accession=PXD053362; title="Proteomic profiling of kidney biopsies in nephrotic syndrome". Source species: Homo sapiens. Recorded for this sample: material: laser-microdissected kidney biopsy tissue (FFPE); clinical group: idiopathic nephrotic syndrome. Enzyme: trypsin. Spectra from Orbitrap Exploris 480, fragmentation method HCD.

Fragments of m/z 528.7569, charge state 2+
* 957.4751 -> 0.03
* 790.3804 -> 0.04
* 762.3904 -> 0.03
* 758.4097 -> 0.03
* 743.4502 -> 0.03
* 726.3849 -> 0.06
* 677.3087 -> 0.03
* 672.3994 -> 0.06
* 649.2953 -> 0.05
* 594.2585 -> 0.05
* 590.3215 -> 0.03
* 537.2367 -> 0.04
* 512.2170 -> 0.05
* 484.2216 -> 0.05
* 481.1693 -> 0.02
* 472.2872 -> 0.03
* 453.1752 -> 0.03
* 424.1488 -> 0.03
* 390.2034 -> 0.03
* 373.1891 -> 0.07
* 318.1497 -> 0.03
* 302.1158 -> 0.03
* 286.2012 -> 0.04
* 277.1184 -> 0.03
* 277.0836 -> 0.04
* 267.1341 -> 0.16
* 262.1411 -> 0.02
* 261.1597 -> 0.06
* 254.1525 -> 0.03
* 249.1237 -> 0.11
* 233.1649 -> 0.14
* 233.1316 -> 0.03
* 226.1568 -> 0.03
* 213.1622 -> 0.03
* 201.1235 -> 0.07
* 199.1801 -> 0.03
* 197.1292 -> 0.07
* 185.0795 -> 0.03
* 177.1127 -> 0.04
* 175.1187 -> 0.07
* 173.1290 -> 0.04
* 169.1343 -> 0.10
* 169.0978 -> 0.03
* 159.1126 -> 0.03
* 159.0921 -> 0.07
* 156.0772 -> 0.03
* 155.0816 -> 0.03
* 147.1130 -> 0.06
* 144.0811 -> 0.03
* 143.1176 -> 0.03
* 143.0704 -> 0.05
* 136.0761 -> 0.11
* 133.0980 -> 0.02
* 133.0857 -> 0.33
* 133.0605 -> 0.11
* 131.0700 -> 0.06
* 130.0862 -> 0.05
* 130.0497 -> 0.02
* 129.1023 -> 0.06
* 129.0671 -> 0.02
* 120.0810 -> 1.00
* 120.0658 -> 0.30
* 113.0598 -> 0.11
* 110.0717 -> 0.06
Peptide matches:
1) IFEM[Oxidation]GPVFT (0.99)
PTMs: oxidation on M4
Error: -0.5 ppm
Intensity explained: 51%
Measured neutral mass: 1055.499 Da
Termini: one end was not made by the enzyme
Fragment ions:
ion	m/z
y1	120.0658
immonium F	120.0810
int(GP)	155.0816
int(PV-CO)	169.1343
int(PV)	197.1292
a2	233.1649
y2-H2O	249.1237
b2	261.1597
y2	267.1341
int(EM[Oxidation])	277.0836
int(FE)	277.1184
int(M[Oxidation]GP)	302.1158
b3	390.2034
b4	537.2367
b5	594.2585
y6-H2O	649.2953
b7-CH4SO	726.3849
a7	762.3904
b7	790.3804